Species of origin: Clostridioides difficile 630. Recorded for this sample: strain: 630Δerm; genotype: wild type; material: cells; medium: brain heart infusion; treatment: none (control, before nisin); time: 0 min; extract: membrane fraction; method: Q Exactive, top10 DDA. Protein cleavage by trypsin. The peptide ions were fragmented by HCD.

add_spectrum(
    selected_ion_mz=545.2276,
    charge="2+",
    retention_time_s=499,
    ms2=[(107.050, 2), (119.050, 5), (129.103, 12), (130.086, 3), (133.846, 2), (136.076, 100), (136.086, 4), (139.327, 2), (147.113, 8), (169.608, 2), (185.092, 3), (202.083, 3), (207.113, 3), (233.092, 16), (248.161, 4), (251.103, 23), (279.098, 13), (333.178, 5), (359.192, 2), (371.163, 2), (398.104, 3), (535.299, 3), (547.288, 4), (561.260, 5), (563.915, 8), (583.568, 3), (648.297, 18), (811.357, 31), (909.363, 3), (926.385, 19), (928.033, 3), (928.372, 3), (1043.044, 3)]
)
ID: YDYSNNGEK [99%]
Mods: none; Formula: C46H64N12O19; Calculated mass: 1088.4411 Da; Matched intensity: 76%; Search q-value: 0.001; Protein: Polysaccharide deacetylase (CD630_15220, Q18C42)
Ions assigned: 129.103 y1-H2O, 130.086 y1-NH3, 136.076 imm Y, 147.113 y1, 202.083 internal-SN, 251.103 a2, 279.098 b2, 333.178 y3, 561.260 y5, 648.297 y6, 811.357 y7, 909.363 y8-NH3, 926.385 y8